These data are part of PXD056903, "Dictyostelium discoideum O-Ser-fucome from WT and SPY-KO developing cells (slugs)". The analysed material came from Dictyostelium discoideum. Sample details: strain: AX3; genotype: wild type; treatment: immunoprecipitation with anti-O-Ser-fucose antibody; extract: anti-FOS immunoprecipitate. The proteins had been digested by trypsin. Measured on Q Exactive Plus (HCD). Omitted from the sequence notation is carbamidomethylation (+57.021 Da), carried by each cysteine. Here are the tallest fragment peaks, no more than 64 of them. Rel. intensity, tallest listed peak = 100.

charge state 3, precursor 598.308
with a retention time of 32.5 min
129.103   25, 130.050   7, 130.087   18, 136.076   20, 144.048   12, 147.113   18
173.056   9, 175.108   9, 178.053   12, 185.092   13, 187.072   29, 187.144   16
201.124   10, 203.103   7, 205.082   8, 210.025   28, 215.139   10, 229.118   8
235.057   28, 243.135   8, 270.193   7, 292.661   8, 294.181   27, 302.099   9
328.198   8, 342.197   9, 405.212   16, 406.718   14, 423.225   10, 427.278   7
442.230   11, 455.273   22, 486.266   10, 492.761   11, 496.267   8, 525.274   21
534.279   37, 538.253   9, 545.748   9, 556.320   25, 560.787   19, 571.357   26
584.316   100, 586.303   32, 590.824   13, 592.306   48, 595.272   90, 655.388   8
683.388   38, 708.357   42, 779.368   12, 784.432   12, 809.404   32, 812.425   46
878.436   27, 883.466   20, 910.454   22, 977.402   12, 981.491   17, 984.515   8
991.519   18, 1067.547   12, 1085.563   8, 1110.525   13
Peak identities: 147.113 y1 | 294.181 y2 | 423.225 y3 | 538.253 y4 | 595.272 y5 | 708.357 y6 | 809.404 y7 | 405.212 y7 2+ | 910.454 y8 | 981.491 y9 | 1110.525 y10 | 270.193 b2 | 455.273 b4 | 584.316 b5 | 292.661 b5 2+ | 683.388 b6 | 342.197 b6 2+ | 812.425 b7 | 406.718 b7 2+ | 883.466 b8 | 442.230 b8 2+ | 984.515 b9 | 492.761 b9 2+ | 1085.563 b10 | 129.103 y1-H2O | 130.087 y1-NH3 | 1067.547 b10-H2O | 534.279 b10-H2O 2+ | 590.824 b11-H2O 2+ | 427.278 a4 | 556.320 a5 | 655.388 a6 | 784.432 a7 | 592.306 prec-H2O 3+ | 173.056 internal GD | 175.108 internal TT-CO | 185.092 internal TT-H2O | 187.144 internal TL-CO | 201.124 internal EV-CO | 203.103 internal TT | 215.139 internal TL | 229.118 internal EV | 302.099 internal GDE
ID: RIGQEVEATTLGDEFK [99%]
Mods: none
Molecular formula: C77H125N21O28
Calculated monoisotopic mass: 1791.9003 Da
Backbone bonds with an ion: 13 of 15
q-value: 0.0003
Species: Dictyostelium discoideum
Order not shown by the fragments: R1-I2, G3-Q4